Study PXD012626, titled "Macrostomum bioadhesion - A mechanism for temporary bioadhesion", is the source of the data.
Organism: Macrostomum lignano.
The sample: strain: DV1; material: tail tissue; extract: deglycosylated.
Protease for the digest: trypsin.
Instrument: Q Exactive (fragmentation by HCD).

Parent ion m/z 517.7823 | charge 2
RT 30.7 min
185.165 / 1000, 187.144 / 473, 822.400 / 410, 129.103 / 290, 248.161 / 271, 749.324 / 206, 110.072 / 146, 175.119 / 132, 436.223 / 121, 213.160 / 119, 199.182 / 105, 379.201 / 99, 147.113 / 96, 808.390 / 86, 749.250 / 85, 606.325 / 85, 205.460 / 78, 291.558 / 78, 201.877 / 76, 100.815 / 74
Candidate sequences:
* VIDTGIGMTK, almost certain, 99%
Formula: C44H79N11O15S
Monoisotopic mass: 1033.5478 Da
Precursor error: +2.2 ppm
Matched intensity: 62%
Bonds covered: 6 of 9
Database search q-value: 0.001
Order not fixed by the main ion series: V1-I2, D3-T4, G5-I6
Fragment ions:
- y1, 147.113
- y2, 248.161
- y3, 379.201
- y4, 436.223
- y6, 606.325
- y8, 822.400
- b2, 213.160
- y1-H2O, 129.103
- a2, 185.165